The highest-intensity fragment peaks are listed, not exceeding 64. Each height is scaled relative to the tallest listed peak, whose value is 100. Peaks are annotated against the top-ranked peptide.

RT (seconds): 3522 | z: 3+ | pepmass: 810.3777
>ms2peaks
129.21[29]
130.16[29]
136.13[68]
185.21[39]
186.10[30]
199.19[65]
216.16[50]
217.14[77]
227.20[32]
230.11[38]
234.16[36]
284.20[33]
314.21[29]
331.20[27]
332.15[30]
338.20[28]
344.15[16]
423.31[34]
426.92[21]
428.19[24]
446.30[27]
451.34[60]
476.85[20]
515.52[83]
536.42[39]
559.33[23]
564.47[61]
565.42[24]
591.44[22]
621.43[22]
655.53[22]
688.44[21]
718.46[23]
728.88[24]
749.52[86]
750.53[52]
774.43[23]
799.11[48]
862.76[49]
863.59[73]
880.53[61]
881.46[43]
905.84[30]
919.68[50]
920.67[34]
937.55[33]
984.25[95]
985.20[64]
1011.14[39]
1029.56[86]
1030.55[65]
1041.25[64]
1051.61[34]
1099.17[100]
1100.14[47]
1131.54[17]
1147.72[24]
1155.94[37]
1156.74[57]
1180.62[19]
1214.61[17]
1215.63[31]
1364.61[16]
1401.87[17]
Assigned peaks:
y2 +NT	234.16
y11	1364.61
b2 +LL	227.20
b3 +S	314.21
b4 +H	451.34
b5 +L	564.47
b6 +G	621.43
b7 +Q	749.52
b8 +M	880.53
b9 +G	937.55
b11 +QD	1180.62
b12²⁺ +E	655.53
b16²⁺	919.68
b17²⁺ +E	984.25
b18²⁺ +N	1041.25
b20²⁺ +DN	1155.94
y3-H2O	331.20
y3-NH3	332.15
y4-NH3	446.30
a2	199.19
b5 iso1	565.42
b7 iso1	750.53
b8 iso1	881.46
Call: LLSHLGQMGQDEMQRLENDNT
Confidence in the match: 99%
Formula: C98H161N31O37S2; Calculated mass: 2428.1111 Da; Precursor error: +0.1 ppm; Share of listed intensity explained: 38%; Backbone bonds with an ion: 16 of 20; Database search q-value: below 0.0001; Protein: Protein MMS22-like (MMS22L, Q6ZRQ5)

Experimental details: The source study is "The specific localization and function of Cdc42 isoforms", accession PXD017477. Sample source (organism): Homo sapiens. Conditions of this sample: strain: HEK; material: cell lysate; extract: GFP-Trap immunoprecipitation, on-bead trypsin/LysC digest; time: 2 days after transfection. Digested with trypsin. Recorded with HCD fragmentation (instrument: Orbitrap Fusion). Fragment m/z values are accurate only to about 0.5.